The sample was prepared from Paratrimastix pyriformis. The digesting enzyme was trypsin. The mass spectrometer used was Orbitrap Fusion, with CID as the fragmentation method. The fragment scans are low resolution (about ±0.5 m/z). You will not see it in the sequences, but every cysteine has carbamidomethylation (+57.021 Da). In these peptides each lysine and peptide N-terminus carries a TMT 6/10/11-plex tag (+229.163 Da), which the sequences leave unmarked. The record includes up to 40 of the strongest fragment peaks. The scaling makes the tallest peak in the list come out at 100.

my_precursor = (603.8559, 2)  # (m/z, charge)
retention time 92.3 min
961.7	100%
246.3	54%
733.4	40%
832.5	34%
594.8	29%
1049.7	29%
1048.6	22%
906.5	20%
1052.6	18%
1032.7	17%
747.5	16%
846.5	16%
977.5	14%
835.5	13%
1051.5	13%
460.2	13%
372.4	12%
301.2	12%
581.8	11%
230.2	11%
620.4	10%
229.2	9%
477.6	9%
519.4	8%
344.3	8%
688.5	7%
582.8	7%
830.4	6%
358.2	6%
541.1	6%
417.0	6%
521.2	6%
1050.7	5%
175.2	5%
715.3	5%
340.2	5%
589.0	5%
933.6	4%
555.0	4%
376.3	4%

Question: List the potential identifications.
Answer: AAFTLVEAR (confidence 99%)

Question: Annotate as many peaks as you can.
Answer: 175.2 y1+; 246.3 y2+; 301.2 b1+; 344.3 a2+; 358.2 y3-NH3+; 372.4 b2+; 519.4 b3+; 594.8 p-H2O++; 620.4 b4+; 688.5 y6+; 715.3 b5-H2O+; 733.4 b5+; 832.5 b6+; 835.5 y7+; 906.5 y8+; 933.6 a7+; 961.7 b7+; 1032.7 b8+

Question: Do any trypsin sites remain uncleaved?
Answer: There are none.